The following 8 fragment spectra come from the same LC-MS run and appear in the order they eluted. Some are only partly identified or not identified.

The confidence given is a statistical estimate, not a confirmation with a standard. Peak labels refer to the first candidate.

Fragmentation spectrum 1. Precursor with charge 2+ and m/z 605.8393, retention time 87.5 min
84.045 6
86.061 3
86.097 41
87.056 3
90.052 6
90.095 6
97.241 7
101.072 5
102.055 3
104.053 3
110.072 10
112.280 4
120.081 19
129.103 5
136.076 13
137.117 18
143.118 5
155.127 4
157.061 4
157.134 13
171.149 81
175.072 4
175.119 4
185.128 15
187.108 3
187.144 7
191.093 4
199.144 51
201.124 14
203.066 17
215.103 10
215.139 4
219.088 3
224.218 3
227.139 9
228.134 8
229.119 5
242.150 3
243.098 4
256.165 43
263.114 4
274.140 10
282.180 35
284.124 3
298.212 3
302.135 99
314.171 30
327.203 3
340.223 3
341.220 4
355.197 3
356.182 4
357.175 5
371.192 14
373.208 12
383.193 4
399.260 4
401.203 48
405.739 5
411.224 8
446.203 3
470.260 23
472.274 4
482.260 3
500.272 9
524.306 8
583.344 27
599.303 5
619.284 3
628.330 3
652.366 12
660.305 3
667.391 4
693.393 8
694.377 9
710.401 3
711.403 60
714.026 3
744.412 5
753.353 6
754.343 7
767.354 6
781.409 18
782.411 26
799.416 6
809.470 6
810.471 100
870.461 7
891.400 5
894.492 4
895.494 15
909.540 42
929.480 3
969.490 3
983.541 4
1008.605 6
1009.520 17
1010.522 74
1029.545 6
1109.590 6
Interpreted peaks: 84.05 immonium Q-NH3, 86.10 immonium L/I, 101.07 immonium Q, 171.15 int. VV-CO, 175.07 a2, 185.13 y1, 187.11 int. DV-CO, 199.14 int. VV, 203.07 b2, 215.10 int. DV, 228.13 int. VQ, 242.15 int. QI, 256.17 y2, 274.14 a3, 284.12 b3-H2O, 298.21 int. VVV, 302.14 b3, 314.17 int. DVV, 327.20 int. VVQ, 341.22 int. VQI, 371.19 y3, 373.21 a4, 383.19 b4-H2O, 401.20 b4, 405.74 y7(2+), 470.26 y4, 472.27 a5, 482.26 b5-H2O, 500.27 b5, 583.34 y5, 628.33 b6, 693.39 y6-H2O, 694.38 y6-NH3, 711.40 y6, 810.47 y7, 909.54 y8, 1008.61 y9, 1009.52 b10-NH3
Peptide call: SDVVVQIVDAR[Label:13C(6)15N(4)], 99%
Modifications: a heavy SILAC label on R11
Bond coverage: 9 of 10
Source protein: Large subunit GTPase 1 homolog (Ns3, Q9W590)
Location: 175-185
Organism: Drosophila melanogaster

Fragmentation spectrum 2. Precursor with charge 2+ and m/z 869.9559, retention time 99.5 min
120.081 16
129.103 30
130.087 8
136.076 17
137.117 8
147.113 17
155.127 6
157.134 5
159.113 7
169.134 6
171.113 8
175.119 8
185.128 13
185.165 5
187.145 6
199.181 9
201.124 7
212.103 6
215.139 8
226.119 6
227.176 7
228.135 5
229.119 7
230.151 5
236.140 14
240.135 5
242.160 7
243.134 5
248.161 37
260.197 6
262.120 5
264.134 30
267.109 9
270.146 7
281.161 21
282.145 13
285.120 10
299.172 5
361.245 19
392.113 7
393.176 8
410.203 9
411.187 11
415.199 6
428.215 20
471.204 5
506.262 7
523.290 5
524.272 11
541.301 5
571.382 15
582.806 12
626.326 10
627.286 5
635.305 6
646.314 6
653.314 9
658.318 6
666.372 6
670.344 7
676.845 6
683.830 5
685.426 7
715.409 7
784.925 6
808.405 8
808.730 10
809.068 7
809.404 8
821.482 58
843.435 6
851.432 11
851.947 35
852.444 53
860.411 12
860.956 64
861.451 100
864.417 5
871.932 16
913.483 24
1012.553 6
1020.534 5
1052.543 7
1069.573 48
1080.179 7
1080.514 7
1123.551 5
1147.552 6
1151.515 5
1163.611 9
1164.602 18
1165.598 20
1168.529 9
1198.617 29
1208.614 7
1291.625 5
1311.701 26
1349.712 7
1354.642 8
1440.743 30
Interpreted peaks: 129.10 y1-H2O, 130.09 y1-NH3, 147.11 y1, 187.15 int. IT-CO, 199.18 int. II-CO, 212.10 int. NP, 215.14 int. IT, 227.18 int. II, 230.15 y2-H2O, 243.13 int. EL, 248.16 y2, 281.16 b2-H2O, 282.15 b2-NH3, 299.17 b2, 361.25 y3, 410.20 b3-H2O, 411.19 b3-NH3, 428.22 b3, 523.29 b4-H2O, 524.27 b4-NH3, 541.30 b4, 571.38 y5, 653.31 b5-NH3, 670.34 b5, 685.43 y6, 784.93 y13(2+), 809.40 b7-NH3, 860.96 prec-H2O(2+), 861.45 prec-NH3(2+), 913.48 y7, 1012.55 y8, 1052.54 y9-NH3, 1069.57 y9, 1151.52 b9-NH3, 1168.53 b9, 1198.62 y10, 1311.70 y11, 1440.74 y12
Peptide call: [Acetyl]-QKELEGVC[Nethylmaleimide]NPIITK, 85%; alternatively none of these, 15%
Modifications: acetylation on the N-terminus and N-ethylmaleimide on C8
Bond coverage: 12 of 13
Source protein: Heat shock 70 kDa protein cognate 4 (Hsc70-4, P11147)
Location: 596-609
Organism: Drosophila melanogaster

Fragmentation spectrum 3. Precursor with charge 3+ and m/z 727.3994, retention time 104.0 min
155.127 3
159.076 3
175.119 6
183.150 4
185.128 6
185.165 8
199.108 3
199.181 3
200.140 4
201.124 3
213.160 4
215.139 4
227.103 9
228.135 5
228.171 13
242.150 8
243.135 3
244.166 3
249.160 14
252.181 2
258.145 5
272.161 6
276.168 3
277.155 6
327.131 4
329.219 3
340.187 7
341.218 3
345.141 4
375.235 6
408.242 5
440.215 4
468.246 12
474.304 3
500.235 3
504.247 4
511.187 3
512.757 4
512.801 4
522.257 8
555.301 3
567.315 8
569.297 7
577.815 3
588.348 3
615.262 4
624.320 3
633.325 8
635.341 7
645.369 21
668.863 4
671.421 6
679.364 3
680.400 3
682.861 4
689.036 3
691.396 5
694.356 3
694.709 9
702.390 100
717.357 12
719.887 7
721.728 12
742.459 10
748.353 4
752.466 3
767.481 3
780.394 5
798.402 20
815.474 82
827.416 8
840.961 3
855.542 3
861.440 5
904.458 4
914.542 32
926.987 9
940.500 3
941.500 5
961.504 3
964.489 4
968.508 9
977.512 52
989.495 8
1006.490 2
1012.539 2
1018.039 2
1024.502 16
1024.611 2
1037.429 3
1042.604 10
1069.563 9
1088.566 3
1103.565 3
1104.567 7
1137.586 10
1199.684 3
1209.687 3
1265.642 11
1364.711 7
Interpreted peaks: 175.12 y1, 185.17 int. VI-CO, 199.11 int. PE-CO, 200.14 int. QV-CO, 201.12 int. VT, 213.16 int. VI, 215.14 int. EL-CO, 227.10 int. PE, 228.14 int. QV, 242.15 int. LQ, 243.14 int. EL, 249.16 a2, 258.15 int. KE, 276.17 y2, 277.16 b2, 340.19 int. PEL, 341.22 int. LQV, 375.24 y3, 408.24 y8(2+), 468.25 int. PELQ, 474.30 y4, 512.76 b8(2+), 512.80 y10-H2O(2+), 522.26 int. KETY, 567.32 int. PELQV, 569.30 b9(2+), 588.35 y5, 624.32 b10-H2O(2+), 633.33 b10(2+), 635.34 b5, 645.37 y6, 680.40 int. PELQVI, 682.86 b11(2+), 691.40 y13(2+), 702.39 y7, 780.39 b6-H2O, 798.40 b6, 815.47 y8, 914.54 y9, 1006.49 b8-H2O, 1024.50 b8, 1042.60 y10, 1137.59 b9, 1265.64 b10, 1364.71 b11
Peptide call: YIKETYPELQVIGGNVVTR selected as M+1, 99%
Modifications: none
Bond coverage: 14 of 18
Source protein: Inosine-5'-monophosphate dehydrogenase (ras, Q07152)
Location: 308-326
Organism: Drosophila melanogaster

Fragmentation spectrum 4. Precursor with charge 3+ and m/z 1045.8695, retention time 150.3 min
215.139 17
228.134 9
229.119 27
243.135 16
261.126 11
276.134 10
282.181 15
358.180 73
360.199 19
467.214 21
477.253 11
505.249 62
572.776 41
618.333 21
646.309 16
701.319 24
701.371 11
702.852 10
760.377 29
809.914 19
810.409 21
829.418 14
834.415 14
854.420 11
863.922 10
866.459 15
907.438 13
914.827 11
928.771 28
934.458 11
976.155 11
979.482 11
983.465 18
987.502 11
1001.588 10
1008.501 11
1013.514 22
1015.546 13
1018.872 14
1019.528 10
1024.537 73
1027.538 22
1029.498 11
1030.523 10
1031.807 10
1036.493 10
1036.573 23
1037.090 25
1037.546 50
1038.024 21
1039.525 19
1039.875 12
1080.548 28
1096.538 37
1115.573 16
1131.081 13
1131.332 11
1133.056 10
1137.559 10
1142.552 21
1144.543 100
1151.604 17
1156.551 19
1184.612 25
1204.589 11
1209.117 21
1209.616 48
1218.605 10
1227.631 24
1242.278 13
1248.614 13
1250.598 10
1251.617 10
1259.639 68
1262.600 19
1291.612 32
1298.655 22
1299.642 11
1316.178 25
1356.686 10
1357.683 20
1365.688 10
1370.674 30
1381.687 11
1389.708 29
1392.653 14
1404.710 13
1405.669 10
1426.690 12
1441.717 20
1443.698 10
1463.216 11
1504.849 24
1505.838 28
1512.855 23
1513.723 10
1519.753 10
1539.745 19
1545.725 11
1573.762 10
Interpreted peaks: 358.18 b3, 360.20 y3, 477.25 a4, 505.25 b4, 572.78 y10(2+), 618.33 b5, 646.31 y11(2+), 701.32 y6, 701.37 b6-H2O, 702.85 y12(2+), 760.38 b13(2+), 809.91 b14(2+), 810.41 b14(2+)+i, 829.42 y7, 834.42 b7, 866.46 b15(2+), 1024.54 prec-CH4SO(3+), 1039.88 prec-H2O(3+), 1080.55 y10-CH4SO, 1144.54 y10, 1151.60 y20(2+), 1209.12 y21(2+), 1209.62 b21-NH3(2+), 1227.63 y22-CH4SO(2+), 1259.64 y22(2+), 1262.60 b11, 1291.61 y11, 1316.18 y23(2+), 1389.71 y24(2+), 1404.71 y12, 1519.75 b13
Peptide call: [Acetyl]-LAMFLTDSNNIKEVLLFPAM[Oxidation]KPEDANR, 85%; alternatively none of these, 15%
Modifications: acetylation on the N-terminus and oxidation on M20
Bond coverage: 14 of 26

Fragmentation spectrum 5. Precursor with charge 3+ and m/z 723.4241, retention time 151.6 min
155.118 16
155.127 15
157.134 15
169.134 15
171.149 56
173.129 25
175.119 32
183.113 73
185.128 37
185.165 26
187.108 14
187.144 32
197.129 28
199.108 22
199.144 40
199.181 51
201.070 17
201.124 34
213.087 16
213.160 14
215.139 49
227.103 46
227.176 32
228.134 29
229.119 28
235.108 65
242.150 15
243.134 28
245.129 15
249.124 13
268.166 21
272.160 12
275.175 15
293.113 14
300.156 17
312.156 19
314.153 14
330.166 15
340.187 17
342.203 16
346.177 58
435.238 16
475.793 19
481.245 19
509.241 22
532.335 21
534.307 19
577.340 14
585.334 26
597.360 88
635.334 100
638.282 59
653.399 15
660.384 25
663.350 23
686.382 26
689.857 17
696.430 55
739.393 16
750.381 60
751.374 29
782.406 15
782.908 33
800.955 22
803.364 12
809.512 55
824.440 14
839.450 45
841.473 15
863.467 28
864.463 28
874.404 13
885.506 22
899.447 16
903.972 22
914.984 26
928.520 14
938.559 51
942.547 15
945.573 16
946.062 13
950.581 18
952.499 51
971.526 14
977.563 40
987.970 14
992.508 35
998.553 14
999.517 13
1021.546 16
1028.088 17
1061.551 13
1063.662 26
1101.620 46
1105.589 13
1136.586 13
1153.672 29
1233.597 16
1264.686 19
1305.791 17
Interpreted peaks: 175.12 y1, 187.14 a2, 197.13 b2-H2O, 215.14 b2, 242.15 int. ALG, 268.17 b3-H2O, 312.16 int. Q[Deamidated]LS-H2O, 330.17 int. Q[Deamidated]LS, 342.20 int. EVI, 435.24 y3, 475.79 b9(2+), 532.34 b10(2+), 534.31 y4, 653.40 b12(2+), 663.35 y5, 686.38 y6-CH4SO, 750.38 y6, 863.47 y7, 864.46 y7+i, 885.51 y15(2+), 950.58 b9, 977.56 y17(2+), 992.51 y8, 1028.09 y18(2+), 1063.66 b10, 1105.59 y9, 1305.79 b12
Peptide call: LTALGRPQLLLQ[Deamidated]LSEVIM[Oxidation]R, 99%
Modifications: deamidation on Q12 and oxidation on M18
Bond coverage: 12 of 18
Source protein: Proline dehydrogenase 1, mitochondrial (slgA, Q04499)
Location: 309-327
Organism: Drosophila melanogaster

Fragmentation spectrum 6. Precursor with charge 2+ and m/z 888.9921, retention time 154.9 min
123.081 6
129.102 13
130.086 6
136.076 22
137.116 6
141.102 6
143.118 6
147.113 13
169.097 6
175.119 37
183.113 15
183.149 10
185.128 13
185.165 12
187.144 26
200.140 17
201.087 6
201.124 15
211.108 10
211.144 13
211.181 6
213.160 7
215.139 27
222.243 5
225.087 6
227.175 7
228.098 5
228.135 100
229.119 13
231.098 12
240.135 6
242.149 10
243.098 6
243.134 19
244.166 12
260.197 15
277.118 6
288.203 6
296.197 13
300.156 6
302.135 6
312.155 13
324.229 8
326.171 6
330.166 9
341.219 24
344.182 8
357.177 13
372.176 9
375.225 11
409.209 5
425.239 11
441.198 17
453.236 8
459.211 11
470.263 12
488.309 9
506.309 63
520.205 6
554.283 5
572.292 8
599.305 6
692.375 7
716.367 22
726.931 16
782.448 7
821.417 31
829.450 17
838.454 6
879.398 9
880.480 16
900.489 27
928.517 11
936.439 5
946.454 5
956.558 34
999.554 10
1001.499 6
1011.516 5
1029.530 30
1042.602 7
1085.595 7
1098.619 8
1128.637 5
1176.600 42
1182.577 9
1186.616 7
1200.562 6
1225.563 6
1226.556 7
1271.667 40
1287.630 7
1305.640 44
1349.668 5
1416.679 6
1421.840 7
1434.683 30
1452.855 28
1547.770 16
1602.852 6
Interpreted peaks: 175.12 y1, 288.20 y2, 506.31 y4, 692.38 y6, 821.42 y7, 880.48 prec-NH3(2+), 936.44 y8, 956.56 b8, 1085.60 b9, 1182.58 y10, 1271.67 b11, 1602.85 b14
Peptide call: [Acetyl]-RGLLLFVDEADAFLR, 65%; alternatively none of these, 35%

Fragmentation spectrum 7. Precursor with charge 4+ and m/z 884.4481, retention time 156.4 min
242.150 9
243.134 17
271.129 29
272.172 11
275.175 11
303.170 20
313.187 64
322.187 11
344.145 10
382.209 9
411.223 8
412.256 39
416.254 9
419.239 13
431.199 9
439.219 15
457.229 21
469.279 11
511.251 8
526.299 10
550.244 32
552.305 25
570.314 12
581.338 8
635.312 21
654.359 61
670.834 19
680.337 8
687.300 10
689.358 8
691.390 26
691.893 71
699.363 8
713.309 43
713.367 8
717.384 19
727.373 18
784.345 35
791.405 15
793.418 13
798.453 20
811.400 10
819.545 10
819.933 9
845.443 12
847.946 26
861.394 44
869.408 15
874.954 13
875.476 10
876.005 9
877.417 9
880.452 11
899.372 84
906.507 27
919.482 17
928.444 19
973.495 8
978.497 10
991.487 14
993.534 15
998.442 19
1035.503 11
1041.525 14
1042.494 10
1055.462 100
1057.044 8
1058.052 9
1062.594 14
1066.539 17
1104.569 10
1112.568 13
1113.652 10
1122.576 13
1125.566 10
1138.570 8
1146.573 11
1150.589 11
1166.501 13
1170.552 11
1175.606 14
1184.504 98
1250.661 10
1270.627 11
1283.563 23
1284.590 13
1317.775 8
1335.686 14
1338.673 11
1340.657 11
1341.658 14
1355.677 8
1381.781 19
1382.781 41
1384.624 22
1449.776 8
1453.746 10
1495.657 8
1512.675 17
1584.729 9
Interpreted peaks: 242.15 int. QI, 243.13 int. EI, 313.19 b3, 322.19 y2, 411.22 int. APEI, 412.26 b4, 469.28 b5, 526.30 b6, 550.24 y3, 654.36 b8, 687.30 int. PEIEM[Oxidation]A, 713.31 y4, 784.35 y5, 880.45 b10, 899.37 y6, 993.53 b11, 998.44 y7, 1055.46 y8, 1104.57 b12-H2O, 1122.58 b12, 1166.50 y9-H2O, 1184.50 y9, 1283.56 y10, 1340.66 b14, 1341.66 b14+i, 1384.62 y11, 1453.75 b15, 1495.66 y12-NH3, 1512.68 y12
Peptide call: AQIVGGGAPEIEM[Oxidation]ALQLAALAQTVEGVDAYC[Nethylmaleimide]FR selected as M+2, 99%
Modifications: oxidation on M13 and N-ethylmaleimide on C31
Bond coverage: 21 of 32
Source protein: T-complex protein 1 subunit delta (CCT4, Q9VK69)
Location: 413-445
Organism: Drosophila melanogaster

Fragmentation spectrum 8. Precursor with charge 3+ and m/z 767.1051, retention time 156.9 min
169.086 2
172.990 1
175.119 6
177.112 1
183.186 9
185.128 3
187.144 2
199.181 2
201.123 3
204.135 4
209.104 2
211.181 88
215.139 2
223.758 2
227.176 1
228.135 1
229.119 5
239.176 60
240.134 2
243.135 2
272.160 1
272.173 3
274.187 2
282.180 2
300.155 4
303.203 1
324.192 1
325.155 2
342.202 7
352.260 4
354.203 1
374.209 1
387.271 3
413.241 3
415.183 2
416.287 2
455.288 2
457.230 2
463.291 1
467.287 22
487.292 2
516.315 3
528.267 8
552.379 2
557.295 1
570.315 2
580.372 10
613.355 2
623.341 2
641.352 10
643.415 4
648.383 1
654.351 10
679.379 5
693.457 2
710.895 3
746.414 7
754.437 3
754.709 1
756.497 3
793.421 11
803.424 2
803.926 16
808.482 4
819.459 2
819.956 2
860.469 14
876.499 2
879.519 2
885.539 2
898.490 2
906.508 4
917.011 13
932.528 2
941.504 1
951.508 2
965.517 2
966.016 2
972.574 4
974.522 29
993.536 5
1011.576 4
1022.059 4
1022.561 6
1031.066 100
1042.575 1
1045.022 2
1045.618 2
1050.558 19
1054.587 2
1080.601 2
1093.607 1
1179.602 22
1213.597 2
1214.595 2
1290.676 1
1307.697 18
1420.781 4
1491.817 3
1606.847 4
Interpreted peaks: 175.12 y1, 185.13 int. AI, 199.18 int. LI-CO, 201.12 int. SI, 211.18 a2, 215.14 int. EL-CO, 227.18 int. LI, 228.14 int. IN, 229.12 int. ID, 239.18 b2, 243.14 int. EL, 274.19 y2, 300.16 int. IDA, 342.20 int. IDL, 352.26 b3, 387.27 y3, 413.24 int. LIDA, 455.29 int. IDLI, 457.23 int. DLID, 467.29 b4, 516.32 y4, 552.38 a5, 580.37 b5, 654.35 y11(2+), 679.38 y5, 693.46 b6, 710.90 y12(2+), 746.41 y13(2+), 793.42 y6, 803.93 y14(2+), 808.48 b7, 860.47 y15(2+), 879.52 b8, 906.51 y7, 917.01 y16(2+), 965.52 y17-H2O(2+), 966.02 y17-NH3(2+), 974.52 y17(2+), 993.54 y8, 1022.06 y18-H2O(2+), 1022.56 y18-NH3(2+), 1031.07 y18(2+), 1050.56 y9, 1054.59 b19-NH3(2+), 1080.60 y19(2+), 1179.60 y10, 1290.68 y11-NH3, 1307.70 y11, 1420.78 y12, 1491.82 y13, 1606.85 y14
Peptide call: [Delta:H(2)C(2)]-IVIDLIDAIKEGSINYELVR, 80%; alternatively none of these, 20%

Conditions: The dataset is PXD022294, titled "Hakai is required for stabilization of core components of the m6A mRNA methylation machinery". The material is from Drosophila melanogaster. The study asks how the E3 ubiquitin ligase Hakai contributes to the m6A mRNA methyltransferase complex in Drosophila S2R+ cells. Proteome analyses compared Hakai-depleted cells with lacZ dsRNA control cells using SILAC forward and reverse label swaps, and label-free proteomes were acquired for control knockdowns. Digestion protease: trypsin. Which instrument and fragmentation? Q Exactive Plus and HCD.